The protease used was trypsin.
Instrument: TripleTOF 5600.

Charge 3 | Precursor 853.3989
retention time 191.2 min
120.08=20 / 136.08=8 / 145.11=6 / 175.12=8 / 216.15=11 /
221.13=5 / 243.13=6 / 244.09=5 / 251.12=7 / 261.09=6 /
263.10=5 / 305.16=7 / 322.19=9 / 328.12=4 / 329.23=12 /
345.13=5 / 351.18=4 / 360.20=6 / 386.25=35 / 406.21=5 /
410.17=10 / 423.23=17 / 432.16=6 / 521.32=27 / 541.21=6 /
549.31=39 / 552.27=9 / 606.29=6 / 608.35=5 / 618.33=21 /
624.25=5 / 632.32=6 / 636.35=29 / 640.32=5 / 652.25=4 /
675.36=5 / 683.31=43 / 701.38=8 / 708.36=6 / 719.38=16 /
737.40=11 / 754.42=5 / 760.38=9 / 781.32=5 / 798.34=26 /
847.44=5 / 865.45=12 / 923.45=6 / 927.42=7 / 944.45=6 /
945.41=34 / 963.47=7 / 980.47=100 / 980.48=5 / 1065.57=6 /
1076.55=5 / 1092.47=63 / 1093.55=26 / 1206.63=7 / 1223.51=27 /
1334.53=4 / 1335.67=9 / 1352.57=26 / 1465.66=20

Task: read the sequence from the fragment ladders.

The precursor, m/z 853.3989 with charge state 3+, has neutral mass 2557.175 Da.

The y ladder begins at 19.018 (water plus a proton) and is read from the C-terminus:
y1 175.12: +156.10 = R
y2 322.19: +147.07 = F
y3 423.23: +101.04 = T
y4 552.27: +129.04 = E
y5 683.31: +131.04 = M
y6 798.34: +115.03 = D
y7 945.41: +147.07 = F
y8 1092.47: +147.06 = F
y9 1223.51: +131.04 = M
y10 1352.57: +129.06 = E
y11 1465.66: +113.09 = L/I
Subtract the last y ion from the whole peptide (MH+): 1092.52 = an unresolved gap

b series, N-terminal residue first, counted from a proton (1.007):
b1 216.15: +215.14 = A with the terminal +144.10
b2 329.23: +113.08 = L/I
b3 386.25: +57.02 = G
b4 549.31: +163.06 = Y
b5 636.35: +87.04 = S
b6 737.40: +101.05 = T
b7 865.45: +128.05 = Q
b8 980.48: +115.03 = D
b9 1093.55: +113.07 = L/I
b10 1206.63: +113.08 = L/I
b11 1335.67: +129.04 = E

(+144.10)-ALGYSTQDILEMFFDMETFR matches; calculated mass 2557.199 Da. Note that the steps do not separate L from I.

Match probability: 0.99
What each peak is: 120.08 Imm-F; 136.08 Imm-Y; 145.11 cleaved tag; 175.12 y1; 216.15 b1; 243.13 internal-LE; 244.09 internal-QD; 261.09 internal-EM; 263.10 internal-FD; 305.16 y2-NH3; 322.19 y2; 329.23 b2; 386.25 b3; 406.21 y3-NH3; 410.17 internal-FFD; 423.23 y3; 521.32 a4; 541.21 internal-MFFD; 549.31 b4; 552.27 y4; 618.33 b5-H2O; 636.35 b5; 683.31 y5; 719.38 b6-H2O; 737.40 b6; 781.32 y6-NH3; 798.34 y6; 847.44 b7-H2O; 865.45 b7; 927.42 y7-H2O; 945.41 y7; 963.47 b8-NH3; 980.48 b8; 1076.55 b9-NH3; 1092.47 y8; 1093.55 b9; 1206.63 b10; 1223.51 y9; 1334.53 y10-H2O; 1335.67 b11; 1352.57 y10; 1465.66 y11